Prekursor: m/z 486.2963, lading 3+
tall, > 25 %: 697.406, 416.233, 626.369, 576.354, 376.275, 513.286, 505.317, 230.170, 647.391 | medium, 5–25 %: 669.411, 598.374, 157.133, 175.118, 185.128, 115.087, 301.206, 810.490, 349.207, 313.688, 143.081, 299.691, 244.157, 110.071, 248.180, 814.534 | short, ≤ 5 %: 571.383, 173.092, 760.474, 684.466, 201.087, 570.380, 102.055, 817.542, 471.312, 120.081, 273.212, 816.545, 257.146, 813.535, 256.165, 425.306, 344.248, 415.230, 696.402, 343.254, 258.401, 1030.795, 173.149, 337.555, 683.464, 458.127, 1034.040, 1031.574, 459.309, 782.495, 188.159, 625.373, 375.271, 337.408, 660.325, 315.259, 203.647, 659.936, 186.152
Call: (+229.16)-ADPLALAAEK(+229.16)
Estimated confidence: 0.99
PTMs: a TMT 6/10/11-plex tag on the N-terminus and a TMT 6/10/11-plex tag on K10
Mass error: -2.2 ppm
Cleavages seen: 9 of 9
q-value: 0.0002
Species: Mus musculus
Neutral mass: 1455.867 Da
Order taken from the database: none
Assigned peaks: 376.275 y(1), 505.317 y(2), 576.354 y(3), 647.391 y(4), 760.474 y(5), 301.206 b(1), 416.233 b(2), 513.286 b(3), 626.369 b(4), 697.406 b(5), 810.490 b(6), 244.157 y(2)-H2O(2+), 273.212 a(1), 598.374 a(4), 669.411 a(5), 782.495 a(6), 115.087 internal-AA-CO, 143.081 internal-AA, 157.133 internal-LA-CO, 173.092 internal-AE-CO, 185.128 internal-LA, 201.087 internal-AE, 256.165 internal-ALA, 102.055 immonium E, 230.170 intact tag

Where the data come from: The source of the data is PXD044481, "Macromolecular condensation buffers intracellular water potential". This one is from Mus musculus. Experimental condition: material: primary lung fibroblasts; tmt channels: control, hypoosmotic, hyperosmotic, low temperature, high temperature (duplicates) mixed in one run. The protein sample was treated with trypsin for digestion. Mass spectrometer Q Exactive, fragmentation HCD.